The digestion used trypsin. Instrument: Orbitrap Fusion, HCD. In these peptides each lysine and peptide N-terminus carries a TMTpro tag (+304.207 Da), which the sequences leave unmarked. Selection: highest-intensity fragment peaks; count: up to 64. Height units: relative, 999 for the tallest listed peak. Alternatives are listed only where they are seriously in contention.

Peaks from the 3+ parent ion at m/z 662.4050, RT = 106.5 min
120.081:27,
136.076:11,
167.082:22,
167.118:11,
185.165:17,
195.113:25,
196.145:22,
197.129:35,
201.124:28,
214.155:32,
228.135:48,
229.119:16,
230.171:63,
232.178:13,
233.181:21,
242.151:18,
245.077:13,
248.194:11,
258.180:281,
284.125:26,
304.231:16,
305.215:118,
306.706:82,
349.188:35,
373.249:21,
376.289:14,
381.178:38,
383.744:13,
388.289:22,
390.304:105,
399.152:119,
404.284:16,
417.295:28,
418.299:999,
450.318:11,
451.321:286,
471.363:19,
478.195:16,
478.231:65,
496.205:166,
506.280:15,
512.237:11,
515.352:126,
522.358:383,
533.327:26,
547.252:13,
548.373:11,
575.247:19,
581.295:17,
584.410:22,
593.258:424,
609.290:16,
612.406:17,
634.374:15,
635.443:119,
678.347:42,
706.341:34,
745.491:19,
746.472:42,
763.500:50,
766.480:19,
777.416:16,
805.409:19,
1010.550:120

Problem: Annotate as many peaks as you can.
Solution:
y1+ +K	451.321
y2+ +A	522.358
y3+ +L	635.443
y4+ +Q	763.500
b1+ +L	418.299
b2+ +P	515.352
b3+ +P	612.406
b5+ +PG	766.480
b7+ +ED	1010.550
y4-H2O+	745.491
y4-NH3+	746.472
a1+	390.304
a3+	584.410
int. PP-CO	167.118
int. PP	195.113
int. DL-CO	201.124
int. QL-CO	214.155
int. VQ	228.135
int. DL	229.119
int. QL	242.151
int. ED	245.077
int. PGE	284.125
int. PPPG	349.188
int. PPGE	381.178
int. PGED	399.152
int. PPPGE	478.231
int. PPGED	496.205
int. PGEDL	512.237
int. PPPGED	593.258
int. PPGEDL	609.290
whole tag	305.215

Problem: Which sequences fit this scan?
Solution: {"LPPPGEDLVQLAK": "99%"}

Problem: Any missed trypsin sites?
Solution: Count: 0.

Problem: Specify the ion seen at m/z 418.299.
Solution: The peak at m/z 418.299 belongs to b1+, i.e. the first residue (L), charge 1+.

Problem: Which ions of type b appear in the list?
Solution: b1, b2, b3, b5 and b7.